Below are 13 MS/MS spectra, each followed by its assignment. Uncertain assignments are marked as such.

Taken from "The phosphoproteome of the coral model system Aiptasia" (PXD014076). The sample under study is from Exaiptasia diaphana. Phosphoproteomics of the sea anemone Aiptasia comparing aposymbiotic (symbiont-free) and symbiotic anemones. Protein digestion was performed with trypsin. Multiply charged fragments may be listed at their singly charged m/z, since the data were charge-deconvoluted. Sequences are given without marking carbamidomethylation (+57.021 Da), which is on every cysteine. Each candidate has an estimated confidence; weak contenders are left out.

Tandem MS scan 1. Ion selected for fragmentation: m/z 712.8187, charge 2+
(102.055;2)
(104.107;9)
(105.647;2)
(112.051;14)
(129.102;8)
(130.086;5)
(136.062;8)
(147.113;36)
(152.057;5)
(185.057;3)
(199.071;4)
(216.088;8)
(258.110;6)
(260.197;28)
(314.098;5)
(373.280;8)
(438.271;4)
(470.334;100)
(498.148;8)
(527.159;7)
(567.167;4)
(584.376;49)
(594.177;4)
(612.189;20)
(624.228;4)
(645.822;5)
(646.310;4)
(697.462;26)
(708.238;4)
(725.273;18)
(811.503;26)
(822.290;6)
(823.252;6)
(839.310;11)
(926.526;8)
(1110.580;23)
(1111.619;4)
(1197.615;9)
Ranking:
* ES(+79.97)DSDNLNPLLK 0.55
* ESDS(+79.97)DNLNPLLK 0.45
These differ only in where the modification sits.
Fragment ions, assuming the first: 102.055 [a1+], 129.102 [y1-H2O+], 130.086 [y1-NH3+], 147.113 [y1+], 199.071 [b2-H3PO4+], 260.197 [y2+], 314.098 [b3-H3PO4+], 373.280 [y3+], 438.271 [internal-LNPL], 470.334 [y4+], 584.376 [y5+], 697.462 [y6+], 811.503 [y7+], 823.252 [b7-H2O+], 926.526 [y8+], 1110.580 [y10-H2O+], 1197.615 [y11-H3PO4+]

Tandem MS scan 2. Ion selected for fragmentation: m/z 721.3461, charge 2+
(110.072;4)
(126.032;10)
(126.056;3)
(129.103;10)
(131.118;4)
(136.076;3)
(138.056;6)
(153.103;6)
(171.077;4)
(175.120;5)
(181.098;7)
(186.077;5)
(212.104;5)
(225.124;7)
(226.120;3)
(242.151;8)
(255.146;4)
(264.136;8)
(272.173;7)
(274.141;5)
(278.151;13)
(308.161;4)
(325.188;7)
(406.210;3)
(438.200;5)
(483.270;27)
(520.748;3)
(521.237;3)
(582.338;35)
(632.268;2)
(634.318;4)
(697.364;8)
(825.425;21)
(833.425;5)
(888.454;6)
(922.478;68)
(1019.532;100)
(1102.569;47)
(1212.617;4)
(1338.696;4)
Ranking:
* IQT(+79.97)PPQDVPNPR 0.99
Mods: phosphorylation on T3 | Elemental formula: C59H97N18O22P | Precursor error: +1.0 ppm | Bond coverage: 9 of 11 | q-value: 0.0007
Fragment ions: 175.120 [y1+], 212.104 [internal-PN], 225.124 [b2-NH3+], 226.120 [internal-PQ], 242.151 [b2+], 255.146 [y2-NH3+], 272.173 [y2+], 325.188 [b3-H3PO4+], 438.200 [internal-PPQD], 483.270 [y4+], 582.338 [y5+], 634.318 [internal-PPQDVP], 697.364 [y6+], 825.425 [y7+], 922.478 [y8+], 1019.532 [y9+], 1102.569 [y10-H3PO4+]

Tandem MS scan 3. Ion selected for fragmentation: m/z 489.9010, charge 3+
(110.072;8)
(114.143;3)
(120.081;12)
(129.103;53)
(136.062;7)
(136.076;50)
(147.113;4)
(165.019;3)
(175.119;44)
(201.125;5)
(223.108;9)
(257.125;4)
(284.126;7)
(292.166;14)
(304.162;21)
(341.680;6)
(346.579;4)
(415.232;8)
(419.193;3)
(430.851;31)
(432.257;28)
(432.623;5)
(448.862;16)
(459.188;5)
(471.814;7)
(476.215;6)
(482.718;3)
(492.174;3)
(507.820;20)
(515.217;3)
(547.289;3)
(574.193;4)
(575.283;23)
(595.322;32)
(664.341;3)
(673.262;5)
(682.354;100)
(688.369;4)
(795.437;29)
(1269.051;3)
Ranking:
* KYS(+79.97)DVLSYKER 0.99
Mods: phosphorylation on S3 | Elemental formula: C62H99N16O23P | Precursor error: +0.3 ppm | Bond coverage: 8 of 10 | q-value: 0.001
Fragment ions: 136.076 [Y immonium], 175.119 [y1+], 201.125 [internal-LS], 292.166 [b2+], 304.162 [y2+], 341.680 [y5++], 415.232 [y3-NH3+], 432.257 [y3+], 476.215 [b4-H3PO4+], 574.193 [b4+], 575.283 [b5-H3PO4+], 595.322 [y4+], 664.341 [y5-H2O+], 673.262 [b5+], 682.354 [y5+], 688.369 [b6-H3PO4+], 795.437 [y6+]

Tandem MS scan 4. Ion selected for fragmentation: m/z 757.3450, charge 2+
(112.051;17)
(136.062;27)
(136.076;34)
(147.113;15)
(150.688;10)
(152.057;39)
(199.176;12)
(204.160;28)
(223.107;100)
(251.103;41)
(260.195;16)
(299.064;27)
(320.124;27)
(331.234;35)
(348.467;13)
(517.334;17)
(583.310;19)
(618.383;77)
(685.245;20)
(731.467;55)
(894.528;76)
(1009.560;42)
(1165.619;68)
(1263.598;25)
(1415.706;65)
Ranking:
* SYS(+79.97)SDYITSVALK 0.85
* SYSS(+79.97)DYITSVALK 0.10
These differ only in where the modification sits.
Mods: phosphorylation on S3 | Elemental formula: C64H101N14O26P | Precursor error: +0.4 ppm | Bond coverage: 9 of 12 | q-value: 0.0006
Fragment ions, assuming the first: 136.076 [Y immonium], 147.113 [y1+], 223.107 [a2+], 251.103 [b2+], 260.195 [y2+], 320.124 [b3-H3PO4+], 331.234 [y3+], 517.334 [y5+], 583.310 [y11-H3PO4++], 618.383 [y6+], 685.245 [b6-H3PO4+], 731.467 [y7+], 894.528 [y8+], 1009.560 [y9+], 1165.619 [y11-H3PO4+], 1263.598 [y11+]

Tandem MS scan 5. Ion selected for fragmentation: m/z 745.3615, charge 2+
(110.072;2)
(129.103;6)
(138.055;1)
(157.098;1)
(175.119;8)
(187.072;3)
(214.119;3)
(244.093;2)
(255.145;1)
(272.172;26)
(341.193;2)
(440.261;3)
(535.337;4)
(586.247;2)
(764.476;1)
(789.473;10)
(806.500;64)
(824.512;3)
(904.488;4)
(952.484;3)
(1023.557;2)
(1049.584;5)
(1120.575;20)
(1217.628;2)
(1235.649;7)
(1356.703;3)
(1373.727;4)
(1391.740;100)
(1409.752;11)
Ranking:
* GVGEQDPLRVS(+79.97)PR 0.99
Mods: phosphorylation on S11 | Elemental formula: C59H101N20O23P | Precursor error: -0.1 ppm | Bond coverage: 6 of 12 | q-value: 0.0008
Fragment ions: 129.103 [a2+], 157.098 [b2+], 175.119 [y1+], 187.072 [internal-GE], 214.119 [b3+], 244.093 [internal-QD], 255.145 [y2-NH3+], 272.172 [y2+], 341.193 [y3-H3PO4+], 440.261 [y4-H3PO4+], 586.247 [b6+], 806.500 [y7-H3PO4+], 952.484 [b9+], 1049.584 [y9-H3PO4+], 1120.575 [b11-H3PO4+], 1217.628 [b12-H3PO4+], 1235.649 [y11-H3PO4+]

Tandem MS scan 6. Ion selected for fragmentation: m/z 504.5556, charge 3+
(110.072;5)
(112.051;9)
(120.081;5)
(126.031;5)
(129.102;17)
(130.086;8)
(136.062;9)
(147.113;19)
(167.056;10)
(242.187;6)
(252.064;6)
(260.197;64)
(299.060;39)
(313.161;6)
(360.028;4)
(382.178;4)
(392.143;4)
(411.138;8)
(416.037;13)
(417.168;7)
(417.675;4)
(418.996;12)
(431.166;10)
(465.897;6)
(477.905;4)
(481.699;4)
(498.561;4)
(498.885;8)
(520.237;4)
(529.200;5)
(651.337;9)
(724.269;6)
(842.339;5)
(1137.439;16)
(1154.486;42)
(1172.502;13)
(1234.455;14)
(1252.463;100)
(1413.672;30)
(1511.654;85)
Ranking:
* SRS(+79.97)PTDHFEDLK 0.65
* S(+79.97)RSPTDHFEDLK 0.30
These differ only in where the modification sits.
Fragment ions, assuming the first: 110.072 [H immonium], 120.081 [F immonium], 129.102 [y1-H2O+], 130.086 [y1-NH3+], 147.113 [y1+], 242.187 [y2-H2O+], 260.197 [y2+], 313.161 [b3-H3PO4+], 382.178 [b7-H3PO4++], 392.143 [internal-FED], 411.138 [b3+], 431.166 [b7++], 498.885 [parent-NH3+++], 520.237 [b9-H3PO4++], 529.200 [internal-DHFE], 651.337 [y5+], 724.269 [b6+], 1137.439 [b9+], 1154.486 [b10-H3PO4+], 1234.455 [b10-H2O+], 1252.463 [b10+], 1511.654 [parent+]

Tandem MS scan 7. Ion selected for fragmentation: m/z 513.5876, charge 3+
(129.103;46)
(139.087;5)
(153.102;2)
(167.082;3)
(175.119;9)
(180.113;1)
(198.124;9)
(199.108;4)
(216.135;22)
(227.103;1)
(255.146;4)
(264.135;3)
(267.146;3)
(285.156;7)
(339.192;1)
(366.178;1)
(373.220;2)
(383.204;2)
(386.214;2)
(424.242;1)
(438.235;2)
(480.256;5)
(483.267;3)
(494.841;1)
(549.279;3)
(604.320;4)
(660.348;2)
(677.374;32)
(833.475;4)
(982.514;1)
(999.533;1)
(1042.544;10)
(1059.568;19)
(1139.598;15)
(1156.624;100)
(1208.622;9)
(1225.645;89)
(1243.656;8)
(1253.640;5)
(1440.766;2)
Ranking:
* SKS(+79.97)PPERPPPPNR 0.80
* S(+79.97)KSPPERPPPPNR 0.15
These differ only in where the modification sits.
Fragment ions, assuming the first: 175.119 [y1+], 198.124 [b2-H2O+], 199.108 [b2-NH3+], 216.135 [b2+], 227.103 [internal-PE], 285.156 [b3-H3PO4+], 339.192 [y6++], 383.204 [internal-PER], 386.214 [y3+], 480.256 [internal-PPER], 483.267 [y4+], 660.348 [y6-NH3+], 677.374 [y6+], 833.475 [y7+], 1042.544 [y9-NH3+], 1059.568 [y9+], 1139.598 [y10-NH3+], 1156.624 [y10+], 1225.645 [y11-H3PO4+]

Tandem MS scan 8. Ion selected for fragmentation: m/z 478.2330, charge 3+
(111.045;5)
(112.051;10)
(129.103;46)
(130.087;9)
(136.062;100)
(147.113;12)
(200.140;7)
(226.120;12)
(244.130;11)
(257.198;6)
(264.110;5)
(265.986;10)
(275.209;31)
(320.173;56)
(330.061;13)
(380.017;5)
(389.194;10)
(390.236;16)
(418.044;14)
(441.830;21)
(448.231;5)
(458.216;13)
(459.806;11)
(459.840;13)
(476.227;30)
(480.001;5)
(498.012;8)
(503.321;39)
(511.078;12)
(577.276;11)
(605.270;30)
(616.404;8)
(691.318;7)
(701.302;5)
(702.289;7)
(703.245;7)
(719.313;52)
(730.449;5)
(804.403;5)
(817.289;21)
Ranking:
* RYS(+79.97)SENILDKK 0.70
* RYSS(+79.97)ENILDKK 0.30
These differ only in where the modification sits.
Fragment ions, assuming the first: 129.103 [y1-H2O+], 130.087 [y1-NH3+], 147.113 [y1+], 244.130 [internal-DK], 257.198 [y2-H2O+], 275.209 [y2+], 320.173 [b2+], 389.194 [b3-H3PO4+], 390.236 [y3+], 476.227 [b4-H3PO4+], 503.321 [y4+], 605.270 [b5-H3PO4+], 616.404 [y5+], 703.245 [b5+], 719.313 [b6-H3PO4+], 730.449 [y6+], 817.289 [b6+]

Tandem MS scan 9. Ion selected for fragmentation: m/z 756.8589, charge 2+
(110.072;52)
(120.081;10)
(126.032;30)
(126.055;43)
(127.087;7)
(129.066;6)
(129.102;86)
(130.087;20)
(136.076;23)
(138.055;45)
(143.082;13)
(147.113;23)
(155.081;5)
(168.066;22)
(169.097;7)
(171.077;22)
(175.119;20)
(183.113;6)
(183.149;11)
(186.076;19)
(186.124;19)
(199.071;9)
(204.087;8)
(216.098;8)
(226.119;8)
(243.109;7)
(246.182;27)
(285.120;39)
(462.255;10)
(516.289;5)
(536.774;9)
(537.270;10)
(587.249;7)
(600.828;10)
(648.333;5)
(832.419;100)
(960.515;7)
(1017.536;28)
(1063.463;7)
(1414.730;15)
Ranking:
* TNS(+79.97)LGKPSWSEVK 0.98
Mods: phosphorylation on S3 | Elemental formula: C63H102N17O24P | Precursor error: +0.7 ppm | Bond coverage: 8 of 12 | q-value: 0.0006
Fragment ions: 129.102 [y1-H2O+], 130.087 [y1-NH3+], 147.113 [y1+], 199.071 [b2-NH3+], 216.098 [b2+], 246.182 [y2+], 285.120 [b3-H3PO4+], 462.255 [y4+], 587.249 [internal-PSWSE], 648.333 [y5+], 832.419 [y7+], 960.515 [y8+], 1017.536 [y9+]

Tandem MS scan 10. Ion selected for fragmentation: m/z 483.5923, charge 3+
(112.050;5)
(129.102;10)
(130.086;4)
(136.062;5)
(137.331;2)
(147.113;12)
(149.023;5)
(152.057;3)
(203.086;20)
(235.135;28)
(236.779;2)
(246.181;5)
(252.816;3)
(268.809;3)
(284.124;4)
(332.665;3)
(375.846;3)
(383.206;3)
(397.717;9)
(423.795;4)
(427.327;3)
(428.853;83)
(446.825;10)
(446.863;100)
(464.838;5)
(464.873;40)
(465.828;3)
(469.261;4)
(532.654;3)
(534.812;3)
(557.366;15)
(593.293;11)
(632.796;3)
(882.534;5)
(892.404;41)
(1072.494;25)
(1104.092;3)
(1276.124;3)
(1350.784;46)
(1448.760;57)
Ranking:
* RRSS(+79.97)PIDPTIVK 0.70
* RRS(+79.97)SPIDPTIVK 0.15
These differ only in where the modification sits.
Fragment ions, assuming the first: 129.102 [y1-H2O+], 130.086 [y1-NH3+], 147.113 [y1+], 235.135 [b4-H3PO4++], 246.181 [y2+], 284.124 [b4++], 397.717 [b7-H3PO4++], 469.261 [b4-H3PO4+], 557.366 [y5+], 593.293 [b10-H2O++], 882.534 [y8+], 892.404 [b7+], 1072.494 [b9-H2O+], 1448.760 [parent+]

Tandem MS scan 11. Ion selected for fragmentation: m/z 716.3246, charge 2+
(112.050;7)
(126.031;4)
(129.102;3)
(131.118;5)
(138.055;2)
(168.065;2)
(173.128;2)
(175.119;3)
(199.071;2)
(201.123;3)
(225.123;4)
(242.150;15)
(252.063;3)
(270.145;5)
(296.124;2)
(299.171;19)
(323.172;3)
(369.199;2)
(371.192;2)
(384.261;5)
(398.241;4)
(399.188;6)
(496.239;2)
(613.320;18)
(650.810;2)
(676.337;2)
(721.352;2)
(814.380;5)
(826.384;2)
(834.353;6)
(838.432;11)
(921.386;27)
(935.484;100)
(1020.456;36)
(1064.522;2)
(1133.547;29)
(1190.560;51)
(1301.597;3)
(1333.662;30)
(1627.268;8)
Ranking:
* SLS(+79.97)EPPQPFGHR 0.95
* S(+79.97)LSEPPQPFGHR 0.05
These differ only in where the modification sits.
Mods: phosphorylation on S3 | Elemental formula: C60H91N18O21P | Precursor error: +0.2 ppm | Bond coverage: 8 of 11 | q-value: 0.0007
Fragment ions, assuming the first: 173.128 [a2+], 175.119 [y1+], 201.123 [b2+], 270.145 [b3-H3PO4+], 323.172 [internal-PPQ], 369.199 [y3+], 371.192 [y6++], 399.188 [b4-H3PO4+], 496.239 [b5-H3PO4+], 613.320 [y5+], 721.352 [b7-H3PO4+], 838.432 [y7+], 935.484 [y8+], 1064.522 [y9+], 1133.547 [y10-H3PO4+]

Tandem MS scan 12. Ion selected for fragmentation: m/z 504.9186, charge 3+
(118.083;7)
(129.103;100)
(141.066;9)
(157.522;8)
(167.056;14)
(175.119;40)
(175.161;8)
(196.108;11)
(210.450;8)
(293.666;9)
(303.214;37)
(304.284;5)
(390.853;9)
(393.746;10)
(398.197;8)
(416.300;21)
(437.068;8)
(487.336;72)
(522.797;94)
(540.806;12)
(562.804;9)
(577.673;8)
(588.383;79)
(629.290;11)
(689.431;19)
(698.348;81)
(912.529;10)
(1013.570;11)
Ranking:
* KSGETGS(+79.97)PTTALKR 0.85
* KS(+79.97)GETGSPTTALKR 0.10
These differ only in where the modification sits.
Mods: phosphorylation on S7 | Elemental formula: C59H106N19O25P | Precursor error: -0.3 ppm | Bond coverage: 7 of 13
Fragment ions, assuming the first: 175.119 [y1+], 303.214 [y2+], 393.746 [y7++], 416.300 [y3+], 487.336 [y4+], 588.383 [y5+], 629.290 [b7-H3PO4+], 689.431 [y6+], 912.529 [y9-H3PO4+], 1013.570 [y10-H3PO4+]

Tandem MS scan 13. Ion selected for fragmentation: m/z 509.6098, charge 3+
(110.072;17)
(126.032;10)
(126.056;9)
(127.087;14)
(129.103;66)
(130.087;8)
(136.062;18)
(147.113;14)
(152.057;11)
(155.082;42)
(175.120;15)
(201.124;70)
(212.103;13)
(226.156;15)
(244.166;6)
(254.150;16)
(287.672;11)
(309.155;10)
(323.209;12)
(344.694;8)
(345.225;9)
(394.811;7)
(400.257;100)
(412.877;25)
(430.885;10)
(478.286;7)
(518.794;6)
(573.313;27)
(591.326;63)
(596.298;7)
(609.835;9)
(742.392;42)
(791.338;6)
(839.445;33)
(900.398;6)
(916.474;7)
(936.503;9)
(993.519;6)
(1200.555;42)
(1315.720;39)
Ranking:
* GGPPPKGPPPNMPGVK 0.99
Mods: none | Elemental formula: C69H111N19O18S | Precursor error: +0.0 ppm | Bond coverage: 8 of 15 | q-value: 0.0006
Fragment ions: 127.087 [internal-GP-CO], 129.103 [y1-H2O+], 130.087 [y1-NH3+], 147.113 [y1+], 155.082 [internal-GP], 212.103 [b3+], 226.156 [internal-PK], 254.150 [internal-PGV], 309.155 [b4+], 323.209 [internal-PPK], 344.694 [b8++], 400.257 [y4+], 573.313 [b7-H2O+], 591.326 [b7+], 609.835 [y12++], 742.392 [y7+], 839.445 [y8+], 936.503 [y9+], 993.519 [y10+], 1315.720 [y13+]